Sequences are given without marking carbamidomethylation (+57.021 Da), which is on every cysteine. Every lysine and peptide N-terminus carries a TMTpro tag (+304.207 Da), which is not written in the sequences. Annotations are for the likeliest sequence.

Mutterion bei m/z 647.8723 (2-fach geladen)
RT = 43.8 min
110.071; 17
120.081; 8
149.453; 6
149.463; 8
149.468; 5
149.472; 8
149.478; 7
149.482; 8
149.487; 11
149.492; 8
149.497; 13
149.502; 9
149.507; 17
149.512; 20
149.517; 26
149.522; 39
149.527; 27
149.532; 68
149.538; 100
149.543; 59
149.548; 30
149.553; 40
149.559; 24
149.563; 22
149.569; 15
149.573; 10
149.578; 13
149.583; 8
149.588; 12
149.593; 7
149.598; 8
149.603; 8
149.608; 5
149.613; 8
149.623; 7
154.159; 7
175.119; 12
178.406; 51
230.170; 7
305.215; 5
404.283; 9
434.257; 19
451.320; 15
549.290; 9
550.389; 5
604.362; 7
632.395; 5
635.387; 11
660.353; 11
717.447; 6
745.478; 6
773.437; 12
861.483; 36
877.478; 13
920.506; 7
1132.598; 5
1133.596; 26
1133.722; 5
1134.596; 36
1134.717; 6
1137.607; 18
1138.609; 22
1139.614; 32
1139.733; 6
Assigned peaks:
175.119	y1+
635.387	y5+
861.483	y7+
434.257	b1+
660.353	b3+
773.437	b4+
920.506	b5+
120.081	imm(F)
305.215	tag ion
First choice: EPELFLSR
Confidence in the match: 0.90
Next best: -
Modifications: only the fixed ones; Molecular formula: C53[13C]7H96N12[15N]2O17; Mass error: +3.6 ppm; Share of listed intensity explained: 11%; Backbone bonds with an ion: 5 of 7; Organism: Homo sapiens; Observed mass: 1293.730 Da

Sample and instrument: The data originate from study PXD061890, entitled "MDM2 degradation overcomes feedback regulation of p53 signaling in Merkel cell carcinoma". The sample was taken from Homo sapiens. The digesting enzyme was trypsin. The mass spectrometer used was Orbitrap Fusion Lumos, with HCD as the fragmentation method.